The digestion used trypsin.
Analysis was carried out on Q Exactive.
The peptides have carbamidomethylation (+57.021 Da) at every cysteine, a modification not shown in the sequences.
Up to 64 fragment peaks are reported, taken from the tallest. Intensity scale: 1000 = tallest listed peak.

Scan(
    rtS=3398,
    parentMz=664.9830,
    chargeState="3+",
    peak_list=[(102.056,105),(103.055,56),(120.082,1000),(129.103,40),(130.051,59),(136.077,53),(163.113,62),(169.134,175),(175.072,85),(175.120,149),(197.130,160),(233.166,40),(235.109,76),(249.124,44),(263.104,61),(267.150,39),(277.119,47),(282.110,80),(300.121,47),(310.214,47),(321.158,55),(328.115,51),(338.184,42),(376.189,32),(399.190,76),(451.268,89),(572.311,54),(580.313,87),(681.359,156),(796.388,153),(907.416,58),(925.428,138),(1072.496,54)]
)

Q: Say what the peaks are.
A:
102.056	immonium E
120.082	immonium F
136.077	immonium Y
169.134	internal PV-CO
175.072	a2
175.120	y1
197.130	internal PV
235.109	internal FD-CO
249.124	internal FE-CO
263.104	internal FD
277.119	internal FE
282.110	b3-H2O
300.121	b3
310.214	internal PVL
321.158	y2-NH3
338.184	y2
376.189	internal LFD
399.190	b4
451.268	y3
572.311	internal PVLFD
580.313	y4
681.359	y5
796.388	y6
907.416	y7-H2O
925.428	y7
1072.496	y8

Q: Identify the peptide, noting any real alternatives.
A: DSPVLFDFFEDTELYR (0.99)

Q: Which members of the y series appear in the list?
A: y1, y2, y3, y4, y5, y6, y7 and y8.

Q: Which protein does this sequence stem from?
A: Histidine-rich glycoprotein (hrg, A0A915VF08), residues 143 to 158.

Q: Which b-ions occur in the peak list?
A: b3 and b4.